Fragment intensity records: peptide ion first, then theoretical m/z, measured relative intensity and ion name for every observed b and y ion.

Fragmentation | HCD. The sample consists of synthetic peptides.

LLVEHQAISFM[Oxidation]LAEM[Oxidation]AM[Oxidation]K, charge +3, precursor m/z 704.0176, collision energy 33
147.1128 50 y_1
227.1754 100 b_2
294.1482 16 y_2
365.1853 25 y_3
512.2207 18 y_4
641.2633 18 y_5
643.3341 28 b_11^2
660.3058 37 y_11^2
695.8244 12 y_12^2
699.8762 18 b_12^2
712.3004 52 y_6
720.4039 23 b_6
791.4410 44 b_7
825.3845 27 y_7
904.5251 43 b_8
991.5571 38 b_9
1138.6255 12 b_10
1285.6609 17 b_11

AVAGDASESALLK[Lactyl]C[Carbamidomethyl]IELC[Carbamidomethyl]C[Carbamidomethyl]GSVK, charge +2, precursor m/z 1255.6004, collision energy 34
147.1128 42 y_1
171.1128 88 b_2
242.1499 100 b_3
390.2347 57 y_4
414.1983 45 b_5
788.3421 36 b_9
859.3792 39 b_10

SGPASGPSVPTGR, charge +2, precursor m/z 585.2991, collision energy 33
145.0608 3 b_2
175.1190 12 y_1
232.1404 3 y_2
242.1135 33 b_3
313.1506 16 b_4
333.1881 2 y_3
357.2007 3 y_7^2
385.7114 1 y_8^2
400.1827 6 b_5
430.2408 60 y_4
457.2041 3 b_6
513.2723 28 y_11^2
529.3093 6 y_5
541.7831 2 y_12^2
616.3413 6 y_6
713.3940 74 y_7
740.3574 2 b_9
770.4155 100 y_8
857.4476 100 y_9
928.4847 26 y_10
1025.5375 3 y_11

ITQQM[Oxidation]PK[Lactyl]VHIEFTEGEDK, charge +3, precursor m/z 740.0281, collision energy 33
147.1128 14 y_1
215.1390 13 b_2
262.1397 22 y_2
343.1976 4 b_3
448.2038 21 y_4
471.2562 4 b_4
577.2464 9 y_5
602.7776 9 y_10^2
618.2916 2 b_5
652.3119 3 y_11^2
678.2941 9 y_6
752.3699 9 y_12^2
800.8963 100 y_13^2
825.3625 14 y_7
874.4140 21 y_14^2
938.4433 6 y_15^2
954.4051 30 y_8
1002.4726 3 y_16^2
1052.9965 4 y_17^2
1067.4891 20 y_9
1204.5481 36 y_10
1303.6165 17 y_11
1503.7325 3 y_12
1600.7853 23 y_13